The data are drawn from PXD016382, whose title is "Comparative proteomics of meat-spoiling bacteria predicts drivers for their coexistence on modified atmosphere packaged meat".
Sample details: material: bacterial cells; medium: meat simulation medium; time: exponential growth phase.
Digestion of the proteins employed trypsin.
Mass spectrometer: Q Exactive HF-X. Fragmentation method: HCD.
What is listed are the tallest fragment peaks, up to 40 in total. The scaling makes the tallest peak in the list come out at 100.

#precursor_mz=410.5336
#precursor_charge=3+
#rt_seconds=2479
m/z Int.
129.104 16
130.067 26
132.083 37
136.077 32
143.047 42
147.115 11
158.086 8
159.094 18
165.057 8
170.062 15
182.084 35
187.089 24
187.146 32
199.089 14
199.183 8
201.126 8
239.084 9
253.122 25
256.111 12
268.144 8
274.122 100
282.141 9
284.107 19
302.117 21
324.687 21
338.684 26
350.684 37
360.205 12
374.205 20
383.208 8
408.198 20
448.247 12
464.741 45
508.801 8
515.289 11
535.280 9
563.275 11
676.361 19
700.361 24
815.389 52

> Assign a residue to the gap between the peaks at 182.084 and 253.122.
With a residue mass of 71.037, alanine (A) matches the gap of 71.038.

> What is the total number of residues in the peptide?
Number of residues: 10.

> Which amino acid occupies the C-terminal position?
Tyrosine, symbol Y.

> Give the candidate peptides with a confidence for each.
DWIDGRPHAY, firm

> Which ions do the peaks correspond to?
- 136.077: Imm-Y
- 159.094: Imm-W
- 182.084: y1
- 253.122: y2
- 274.122: a2
- 284.107: b2-H2O
- 302.117: b2
- 350.684: y6++
- 408.198: y7++
- 448.247: int GRPH
- 464.741: y8++
- 700.361: y6
- 815.389: y7

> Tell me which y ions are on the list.
y1, y2, y6, y7 and y8.

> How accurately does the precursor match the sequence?
The error is +13.4 ppm, given a calculated m/z of 410.5281.